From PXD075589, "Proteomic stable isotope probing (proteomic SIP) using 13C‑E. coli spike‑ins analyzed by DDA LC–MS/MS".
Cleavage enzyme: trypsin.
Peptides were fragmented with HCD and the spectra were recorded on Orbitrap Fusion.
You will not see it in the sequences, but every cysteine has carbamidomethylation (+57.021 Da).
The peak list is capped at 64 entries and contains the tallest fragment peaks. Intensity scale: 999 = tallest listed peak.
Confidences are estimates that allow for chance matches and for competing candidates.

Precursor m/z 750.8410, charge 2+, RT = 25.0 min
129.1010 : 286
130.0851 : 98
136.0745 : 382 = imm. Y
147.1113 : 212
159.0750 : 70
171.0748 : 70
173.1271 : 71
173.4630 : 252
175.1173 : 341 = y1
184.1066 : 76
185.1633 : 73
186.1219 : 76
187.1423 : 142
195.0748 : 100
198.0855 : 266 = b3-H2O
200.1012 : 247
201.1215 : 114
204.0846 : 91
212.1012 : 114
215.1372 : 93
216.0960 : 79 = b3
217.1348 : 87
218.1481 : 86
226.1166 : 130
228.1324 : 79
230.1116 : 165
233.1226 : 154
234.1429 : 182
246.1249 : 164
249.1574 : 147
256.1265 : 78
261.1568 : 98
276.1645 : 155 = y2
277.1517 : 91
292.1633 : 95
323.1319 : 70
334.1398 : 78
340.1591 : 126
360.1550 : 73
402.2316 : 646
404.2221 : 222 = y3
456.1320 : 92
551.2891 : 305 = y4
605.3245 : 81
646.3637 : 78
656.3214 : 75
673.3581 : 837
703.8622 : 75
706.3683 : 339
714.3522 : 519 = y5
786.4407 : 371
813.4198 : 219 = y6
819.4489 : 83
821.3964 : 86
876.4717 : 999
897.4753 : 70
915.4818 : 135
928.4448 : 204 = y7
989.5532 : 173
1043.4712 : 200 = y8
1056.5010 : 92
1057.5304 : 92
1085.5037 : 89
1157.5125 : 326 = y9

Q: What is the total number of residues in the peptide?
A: 13 residues in total.

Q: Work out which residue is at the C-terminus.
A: R (arginine).

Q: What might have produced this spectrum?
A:
* GSAQNDDVYFQTR (confidence 0.99)